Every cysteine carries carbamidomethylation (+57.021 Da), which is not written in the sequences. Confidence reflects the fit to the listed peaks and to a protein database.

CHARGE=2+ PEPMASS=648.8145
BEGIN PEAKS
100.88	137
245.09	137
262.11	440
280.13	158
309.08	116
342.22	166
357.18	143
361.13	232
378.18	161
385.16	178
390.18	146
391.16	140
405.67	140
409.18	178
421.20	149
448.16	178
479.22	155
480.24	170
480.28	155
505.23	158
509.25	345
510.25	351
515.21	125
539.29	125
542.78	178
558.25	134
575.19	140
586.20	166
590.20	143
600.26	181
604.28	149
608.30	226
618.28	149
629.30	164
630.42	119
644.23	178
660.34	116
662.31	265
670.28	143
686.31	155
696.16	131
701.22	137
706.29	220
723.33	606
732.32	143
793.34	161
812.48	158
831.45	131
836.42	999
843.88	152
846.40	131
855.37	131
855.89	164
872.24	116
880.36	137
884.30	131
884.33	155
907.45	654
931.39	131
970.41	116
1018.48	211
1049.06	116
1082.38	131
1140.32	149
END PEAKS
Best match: FNQALDQFGEK, probability 99%
Modifications: none | Chemical formula: C58H85N15O19 | Theoretical neutral mass: 1295.6146 Da | Explained intensity: 33% | Bond coverage: 6 of 10 | Precursor neutral mass: 1295.614 Da
Ions assigned:
245.09,b2-NH3
262.11,b2
357.18,internal-LDQ
390.18,b3
480.24,y4
509.25,y9-H2O^2+
608.30,y5
723.33,y6
836.42,y7
907.45,y8
1018.48,y9-NH3

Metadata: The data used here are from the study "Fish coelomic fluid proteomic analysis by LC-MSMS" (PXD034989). Digested with trypsin. MS used: timsTOF Pro.